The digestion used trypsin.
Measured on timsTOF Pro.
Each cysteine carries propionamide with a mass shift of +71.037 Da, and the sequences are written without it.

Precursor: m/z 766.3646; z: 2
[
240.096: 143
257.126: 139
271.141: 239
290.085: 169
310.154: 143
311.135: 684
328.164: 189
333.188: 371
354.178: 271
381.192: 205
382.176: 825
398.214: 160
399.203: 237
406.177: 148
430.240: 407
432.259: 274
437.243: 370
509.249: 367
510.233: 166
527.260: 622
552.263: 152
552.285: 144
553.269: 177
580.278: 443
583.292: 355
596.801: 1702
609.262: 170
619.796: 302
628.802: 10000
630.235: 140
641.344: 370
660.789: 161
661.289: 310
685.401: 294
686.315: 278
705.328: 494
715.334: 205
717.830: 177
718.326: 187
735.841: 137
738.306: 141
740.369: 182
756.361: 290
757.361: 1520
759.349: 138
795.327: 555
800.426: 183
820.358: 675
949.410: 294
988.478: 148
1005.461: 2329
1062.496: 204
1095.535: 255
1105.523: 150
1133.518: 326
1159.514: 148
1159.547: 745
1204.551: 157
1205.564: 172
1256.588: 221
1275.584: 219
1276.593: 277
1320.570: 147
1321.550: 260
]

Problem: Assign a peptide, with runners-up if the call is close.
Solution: QQAAQPLGERDGDF (0.99)

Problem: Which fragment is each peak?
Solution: 1005.461 = y9 | 757.361 = precursor-H2O(2+) | 382.176 = b4-NH3 | 311.135 = b3-NH3 | 527.260 = b5 | 795.327 = y7 | 509.249 = b5-H2O | 1133.518 = y10 | 1276.593 = y12 isotope | 271.141 = int(QAA) | 399.203 = b4 | 1275.584 = y12 | 381.192 = b4-H2O | 328.164 = b3 | 1205.564 = y11 isotope | 609.262 = y5 | 510.233 = b5-NH3 | 1204.551 = y11 | 310.154 = b3-H2O | 240.096 = b2-NH3 | 738.306 = y6 | 257.126 = b2

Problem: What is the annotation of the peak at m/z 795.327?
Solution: Peak at m/z 795.327, assigned y7: the last 7 residues (GERDGDF), charge 1+.

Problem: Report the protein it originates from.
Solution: Ethanolamine-phosphate cytidylyltransferase (PCYT2, Q99447), residues 376 to 389.

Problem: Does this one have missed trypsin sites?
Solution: 1 in total, after R10.